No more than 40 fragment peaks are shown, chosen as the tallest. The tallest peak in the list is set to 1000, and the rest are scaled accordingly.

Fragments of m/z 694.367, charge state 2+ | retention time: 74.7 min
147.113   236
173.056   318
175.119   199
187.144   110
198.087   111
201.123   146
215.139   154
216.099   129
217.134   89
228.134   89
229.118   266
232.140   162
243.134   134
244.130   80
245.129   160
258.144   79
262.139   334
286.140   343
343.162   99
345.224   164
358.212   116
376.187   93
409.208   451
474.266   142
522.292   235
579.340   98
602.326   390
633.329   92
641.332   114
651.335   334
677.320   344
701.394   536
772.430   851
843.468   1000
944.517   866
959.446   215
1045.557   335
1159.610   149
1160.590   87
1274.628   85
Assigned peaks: y1 +R at 175.119, y2 +G at 232.140, y3 +L at 345.224, y4 +E at 474.266, y5 +Q at 602.326, y6 +V at 701.394, y7 +A at 772.430, y8 +A at 843.468, y9 +T at 944.517, y10 +T at 1045.557, y11 +N at 1159.610, y12 +D at 1274.628, b2 +LD at 229.118, b3 +N at 343.162, a2 at 201.123, internal NT-H2O at 198.087, internal EL-CO at 215.139, internal NT at 216.099, internal VQ at 228.134, internal EL at 243.134, internal TAA at 244.130
Peptide: LDNTTAAVQELGR
P(correct): 99%
Formula: C57H98N18O22
Calculated mass: 1386.7103 Da
Backbone bonds with an ion: 12 of 12
Source protein: Early endosome antigen 1 (EEA1, Q15075)
Residues: 1320-1332
Protein's organism: Homo sapiens
Observed mass: 1386.719 Da
Residues whose order the peaks leave open: none

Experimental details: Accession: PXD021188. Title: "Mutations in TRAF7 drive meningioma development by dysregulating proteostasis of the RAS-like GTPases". The sample derives from Homo sapiens. Recorded for this sample: material: primary meningeal cells; extract: tryptic digest, total proteome. Digestion: trypsin. The data come from Q Exactive HF.